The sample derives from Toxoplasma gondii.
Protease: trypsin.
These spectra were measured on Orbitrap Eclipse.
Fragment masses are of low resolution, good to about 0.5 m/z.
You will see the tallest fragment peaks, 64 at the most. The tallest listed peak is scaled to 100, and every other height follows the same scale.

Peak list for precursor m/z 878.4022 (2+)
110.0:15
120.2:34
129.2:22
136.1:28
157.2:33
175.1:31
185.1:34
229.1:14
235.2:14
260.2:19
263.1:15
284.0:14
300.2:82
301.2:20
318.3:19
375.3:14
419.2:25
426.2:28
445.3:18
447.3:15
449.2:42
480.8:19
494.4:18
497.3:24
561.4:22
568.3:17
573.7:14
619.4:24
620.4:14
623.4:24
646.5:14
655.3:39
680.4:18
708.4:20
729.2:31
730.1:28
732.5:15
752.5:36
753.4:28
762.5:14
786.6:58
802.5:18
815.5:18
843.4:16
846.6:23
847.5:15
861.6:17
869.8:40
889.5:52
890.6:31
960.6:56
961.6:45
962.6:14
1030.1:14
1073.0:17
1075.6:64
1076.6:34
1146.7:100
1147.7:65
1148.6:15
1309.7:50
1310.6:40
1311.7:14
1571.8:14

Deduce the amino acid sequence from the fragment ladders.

The precursor at m/z 878.4022 with charge 2+ has a neutral mass of 1754.790 Da.

We read the y series from the C-terminus, starting from water plus a proton (19.018):
y1 175.1: +156.1 = R
y ion 494.4: +319.3 = a gap that could be R + Y
y ion 623.4: +129.0 = E
y ion 752.5: +129.1 = E
y ion 889.5: +137.0 = H
y ion 960.6: +71.1 = A
y ion 1075.6: +115.0 = D
y ion 1146.7: +71.1 = A
y ion 1309.7: +163.0 = Y
y ion 1571.8: +262.1 = a gap that could be D + F, or D + M(+15.99), or M + M, or V + Y
Going from the last y ion to the whole peptide (MH+): 184.0 = a gap that could be A + L/I, or P + S

b series, read from the N-terminus, beginning at a proton (1.007):
b2 185.1: +184.1 = a gap that could be A + L/I, or P + S
b3 300.2: +115.1 = D
b4 447.3: +147.1 = F

So far the sequence reads <gap 184.1>DFYADAHEE<gap 319.3>R, with masses in place of the unread parts.

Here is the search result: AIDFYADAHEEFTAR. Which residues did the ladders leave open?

184.1 Da is AI, whose residues add up to 184.121.
319.3 Da is FTA, whose residues add up to 319.153.
The peptide's calculated mass is 1754.790 Da.

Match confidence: high, 99%
What each peak is:
- 110.0: H immonium
- 120.2: F immonium
- 136.1: Y immonium
- 157.2: a2+
- 175.1: y1+
- 185.1: b2+
- 229.1: y2-NH3+
- 300.2: b3+
- 445.3: y7++
- 447.3: b4+
- 480.8: y8++
- 494.4: y4+
- 623.4: y5+
- 646.5: y11-H2O++
- 655.3: y11++
- 729.2: y12++
- 752.5: y6+
- 786.6: y13++
- 869.8: parent-H2O++
- 889.5: y7+
- 890.6: y7+ 13C
- 960.6: y8+
- 1075.6: y9+
- 1076.6: y9+ 13C
- 1146.7: y10+
- 1147.7: y10+ 13C
- 1309.7: y11+
- 1310.6: y11+ 13C
- 1571.8: y13+